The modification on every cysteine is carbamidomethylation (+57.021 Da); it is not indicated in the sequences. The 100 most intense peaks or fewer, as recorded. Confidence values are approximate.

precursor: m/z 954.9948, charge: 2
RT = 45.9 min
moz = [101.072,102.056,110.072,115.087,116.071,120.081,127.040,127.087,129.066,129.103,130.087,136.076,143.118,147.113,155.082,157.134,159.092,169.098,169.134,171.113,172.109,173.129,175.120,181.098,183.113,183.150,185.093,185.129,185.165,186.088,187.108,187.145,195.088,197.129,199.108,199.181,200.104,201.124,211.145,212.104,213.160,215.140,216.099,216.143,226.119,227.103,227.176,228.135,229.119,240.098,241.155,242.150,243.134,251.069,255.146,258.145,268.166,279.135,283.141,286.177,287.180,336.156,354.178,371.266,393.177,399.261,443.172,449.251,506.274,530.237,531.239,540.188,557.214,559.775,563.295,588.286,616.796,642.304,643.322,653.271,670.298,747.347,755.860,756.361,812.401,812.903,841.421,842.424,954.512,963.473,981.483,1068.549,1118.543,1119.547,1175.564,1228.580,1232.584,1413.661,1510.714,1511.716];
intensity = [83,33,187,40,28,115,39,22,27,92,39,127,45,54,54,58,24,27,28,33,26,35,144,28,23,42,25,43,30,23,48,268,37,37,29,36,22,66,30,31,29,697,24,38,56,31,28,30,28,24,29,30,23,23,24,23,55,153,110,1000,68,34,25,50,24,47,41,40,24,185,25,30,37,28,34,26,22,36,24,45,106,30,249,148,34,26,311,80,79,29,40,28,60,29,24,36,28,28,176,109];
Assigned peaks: 101.072 (immonium Q), 110.072 (immonium H), 127.087 (internal PG-CO), 136.076 (immonium Y), 155.082 (internal PG), 157.134 (internal LA-CO), 171.113 (internal PT-CO), 181.098 (internal PT-H2O), 183.150 (internal LP-CO), 185.129 (internal LA), 186.088 (internal GQ), 187.145 (a(2)+), 195.088 (internal HG), 197.129 (b(2)-H2O+), 199.108 (internal PT), 211.145 (internal LP), 212.104 (internal GGP), 215.140 (b(2)+), 216.143 (b(2)+ isotope), 228.135 (internal NL), 268.166 (b(3)-H2O+), 279.135 (y(2)+), 283.141 (internal PGQ), 286.177 (b(3)+), 287.180 (b(3)+ isotope), 336.156 (y(3)+), 371.266 (a(4)+), 393.177 (y(4)+), 399.261 (b(4)+), 443.172 (internal PGQC), 449.251 (internal PTIH), 506.274 (internal PTIHG), 530.237 (y(5)+), 531.239 (y(5)+ isotope), 557.214 (internal PGQCN), 563.295 (internal PTIHGG), 643.322 (y(6)+), 670.298 (internal PGQCNL), 747.347 (y(14)-NH3++), 755.860 (y(14)++), 756.361 (y(14)++ isotope), 812.401 (y(15)++), 812.903 (y(15)++ isotope), 841.421 (b(8)+), 842.424 (b(8)+ isotope), 1068.549 (b(10)+), 1228.580 (y(11)+), 1413.661 (y(13)+), 1510.714 (y(14)+), 1511.716 (y(14)+ isotope)
Interpretation: TLALPGQCNLPTIHGGPY
Est. probability: 99%
Modified residues: only the fixed ones
Chemical formula: C85H133N23O25S
Monoisotopic mass: 1907.9564 Da
Share of listed intensity explained: 73%
Cleavages seen: 12 of 17
Neutral mass: 1907.975 Da
Termini: one end was not made by the enzyme

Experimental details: Recorded for this sample: material: painting ground layer (canvas). Digestion of the proteins employed trypsin. Mass spectrometer Q Exactive HF, fragmentation HCD.